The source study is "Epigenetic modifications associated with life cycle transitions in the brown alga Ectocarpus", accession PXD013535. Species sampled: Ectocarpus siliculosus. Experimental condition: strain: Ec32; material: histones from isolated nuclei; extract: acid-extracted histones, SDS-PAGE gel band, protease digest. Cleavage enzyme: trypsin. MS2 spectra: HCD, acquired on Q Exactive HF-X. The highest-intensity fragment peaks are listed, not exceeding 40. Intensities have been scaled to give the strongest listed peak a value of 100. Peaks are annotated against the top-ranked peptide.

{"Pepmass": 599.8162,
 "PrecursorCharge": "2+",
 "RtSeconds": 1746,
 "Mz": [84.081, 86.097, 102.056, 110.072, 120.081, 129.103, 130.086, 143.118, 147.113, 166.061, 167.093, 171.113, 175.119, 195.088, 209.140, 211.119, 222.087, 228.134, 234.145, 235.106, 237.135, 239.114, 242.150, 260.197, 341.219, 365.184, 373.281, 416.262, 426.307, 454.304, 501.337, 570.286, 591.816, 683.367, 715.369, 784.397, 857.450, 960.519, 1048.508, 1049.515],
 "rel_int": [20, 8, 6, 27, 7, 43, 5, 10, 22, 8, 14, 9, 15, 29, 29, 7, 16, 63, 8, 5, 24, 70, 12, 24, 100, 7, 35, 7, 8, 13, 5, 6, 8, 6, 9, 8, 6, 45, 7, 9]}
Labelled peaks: 147.113 (y1 +K), 960.519 (y9), 239.114 (b2 +TH), 129.103 (y1-H2O), 130.086 (y1-NH3), 211.119 (a2), 570.286 (internal PSVSQA), 84.081 (imm K-NH3), 86.097 (imm L/I), 110.072 (imm H)
Candidate: THPSVSQAIMK (low)
Observed mass: 1197.618 Da